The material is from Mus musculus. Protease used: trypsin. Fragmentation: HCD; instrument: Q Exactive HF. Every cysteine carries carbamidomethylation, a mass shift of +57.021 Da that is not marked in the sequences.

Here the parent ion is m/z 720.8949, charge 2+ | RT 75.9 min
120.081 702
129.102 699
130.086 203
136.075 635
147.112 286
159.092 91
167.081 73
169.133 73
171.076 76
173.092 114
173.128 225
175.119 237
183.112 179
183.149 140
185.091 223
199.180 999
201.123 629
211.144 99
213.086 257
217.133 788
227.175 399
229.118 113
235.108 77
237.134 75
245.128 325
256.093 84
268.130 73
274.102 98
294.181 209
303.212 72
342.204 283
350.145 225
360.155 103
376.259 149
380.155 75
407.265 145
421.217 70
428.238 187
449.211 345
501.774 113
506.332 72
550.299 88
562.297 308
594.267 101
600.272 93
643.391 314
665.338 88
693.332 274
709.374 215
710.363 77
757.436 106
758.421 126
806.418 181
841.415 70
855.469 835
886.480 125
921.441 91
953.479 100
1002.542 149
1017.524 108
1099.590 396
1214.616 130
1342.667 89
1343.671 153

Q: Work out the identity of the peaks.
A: imm. F at 120.08, y1-H2O+ at 129.10, y1-NH3+ at 130.09, y1+ at 147.11, a2+ at 199.18, b2+ at 227.18, y2+ at 294.18, b3+ at 342.20, int PDH at 350.15, int DPF at 360.16, y3+ at 407.27, y7++ at 428.24, int PDHV at 449.21, y8++ at 501.77, y4+ at 506.33, y9++ at 550.30, int PDHVI at 562.30, int PFPDH at 594.27, y5+ at 643.39, int PFPDHV at 693.33, y6+ at 758.42, y7+ at 855.47, y8+ at 1002.54, y9+ at 1099.59, y10+ at 1214.62

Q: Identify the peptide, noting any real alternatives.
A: LLDPFPDHVIFK
Confidence: 0.99
Other candidates: none close

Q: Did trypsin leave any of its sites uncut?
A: Zero missed sites.

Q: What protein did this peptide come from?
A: Serine-protein kinase ATM (Atm, Q62388), residues 1567 to 1578.

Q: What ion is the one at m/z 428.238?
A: m/z 428.238 is identified as y7++, representing the last 7 residues (PDHVIFK), charge 2+.

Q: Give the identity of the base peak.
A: The ion a2+ accounts for m/z 199.180: the first 2 residues (LL), charge 1+, minus CO.